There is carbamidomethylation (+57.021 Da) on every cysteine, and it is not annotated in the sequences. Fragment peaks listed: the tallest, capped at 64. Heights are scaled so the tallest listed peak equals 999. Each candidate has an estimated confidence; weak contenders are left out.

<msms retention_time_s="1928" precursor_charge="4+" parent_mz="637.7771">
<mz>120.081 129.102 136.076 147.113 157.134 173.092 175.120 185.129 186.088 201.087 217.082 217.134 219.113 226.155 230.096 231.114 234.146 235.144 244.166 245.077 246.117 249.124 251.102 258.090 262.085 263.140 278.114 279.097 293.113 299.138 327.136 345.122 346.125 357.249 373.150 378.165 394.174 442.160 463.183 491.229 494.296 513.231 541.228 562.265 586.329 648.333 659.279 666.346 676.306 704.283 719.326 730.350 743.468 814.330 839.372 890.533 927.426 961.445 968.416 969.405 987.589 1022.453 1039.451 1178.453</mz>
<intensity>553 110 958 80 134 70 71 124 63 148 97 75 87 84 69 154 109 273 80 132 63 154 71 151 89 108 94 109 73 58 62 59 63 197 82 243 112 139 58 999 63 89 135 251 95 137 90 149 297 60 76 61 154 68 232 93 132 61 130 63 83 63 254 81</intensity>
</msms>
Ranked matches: {"VYDYYETDEFAIAEYNAPCSK": "confident"}
Theoretical neutral mass: 2547.0788 Da
Precursor error: +0.2 ppm
Share of listed intensity explained: 75%
Cleavages seen: 13 of 20
From protein: Alpha-2-macroglobulin (A2M, P01023)
Residues: 1449-1469
Organism: Homo sapiens
Explained peaks: 491.229 [y4] | 136.076 [imm(Y)] | 120.081 [imm(F)] | 676.306 [y6] | 235.144 [a2] | 1039.451 [y9] | 562.265 [y5] | 378.165 [b3] | 839.372 [y7] | 258.090 [int PC] | 201.087 [int AE] | 442.160 [int YDY] | 541.228 [b4] | 157.134 [int AI-CO] | 245.077 [int DE] | 968.416 [y8] | 185.129 [int AI] | 394.174 [y3] | 129.102 [y1-H2O] | 234.146 [y2] | 279.097 [int YD] | 263.140 [b2] | 217.082 [int TD] | 278.114 [int YN] | 659.279 [y6-NH3] | 513.231 [a4] | 219.113 [int FA] | 1178.453 [b9] | 147.113 [y1] | 293.113 [int YE] | 251.102 [int YD-CO] | 173.092 [int AE-CO] | 230.096 [int PC-CO] | 186.088 [int NA] | 346.125 [int ETD] | 246.117 [y4^2+] | 327.136 [int YY] | 345.122 [int PCS] | 299.138 [int YY-CO] | 463.183 [int DEFA]
Probably mixed in: TCPKPDDLPFSTVVPLK (3+, m/z 638.67): 262.085 [b2] | 357.249 [y3] | 743.468 [y7] | 890.533 [y8] | 927.426 [b8] | 987.589 [y9]

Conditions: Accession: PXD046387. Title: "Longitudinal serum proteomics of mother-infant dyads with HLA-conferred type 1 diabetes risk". Sample from Homo sapiens. Sample details: material: cord blood serum; clinical group: HLA-conferred type 1 diabetes risk; time: birth. The digestion used trypsin. Instrument: Q Exactive HF; fragmentation: HCD.